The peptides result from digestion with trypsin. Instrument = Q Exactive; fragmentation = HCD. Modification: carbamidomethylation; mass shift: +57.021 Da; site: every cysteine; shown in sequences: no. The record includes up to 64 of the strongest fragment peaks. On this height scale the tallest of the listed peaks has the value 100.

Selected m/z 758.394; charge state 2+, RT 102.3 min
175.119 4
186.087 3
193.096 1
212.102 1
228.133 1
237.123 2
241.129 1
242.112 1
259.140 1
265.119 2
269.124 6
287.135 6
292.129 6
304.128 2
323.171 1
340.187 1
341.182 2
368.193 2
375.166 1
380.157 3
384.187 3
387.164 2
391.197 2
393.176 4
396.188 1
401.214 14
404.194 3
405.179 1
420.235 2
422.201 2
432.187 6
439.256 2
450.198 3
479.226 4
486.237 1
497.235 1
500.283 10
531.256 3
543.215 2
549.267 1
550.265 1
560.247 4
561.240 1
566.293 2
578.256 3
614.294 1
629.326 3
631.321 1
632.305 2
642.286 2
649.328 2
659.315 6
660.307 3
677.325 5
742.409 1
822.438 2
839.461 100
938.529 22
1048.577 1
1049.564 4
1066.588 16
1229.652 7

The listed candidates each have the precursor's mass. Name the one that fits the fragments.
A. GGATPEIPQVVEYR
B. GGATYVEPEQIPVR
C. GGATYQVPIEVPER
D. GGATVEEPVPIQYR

GGATYQVPIEVPER, option C.

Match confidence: 99%
Fragment matches:
y1	175.12
b3	186.09
internal-QV	228.13
internal-TY-CO	237.12
a4	259.14
internal-TY	265.12
b4-H2O	269.12
b4	287.14
internal-YQ	292.13
internal-PIE	340.19
internal-TYQ-H2O	375.17
y3-NH3	384.19
internal-YQV	391.20
internal-TYQ	393.18
y3	401.21
y7²⁺	420.24
a5	422.20
b5-H2O	432.19
internal-VPIE	439.26
b5	450.20
y4	500.28
a6	550.27
b6-H2O	560.25
b6	578.26
y5	629.33
a7	649.33
b7-H2O	659.32
b7	677.33
y6	742.41
y7-NH3	822.44
y7	839.46
y8	938.53
y9-H2O	1048.58
y9-NH3	1049.56
y9	1066.59
y10	1229.65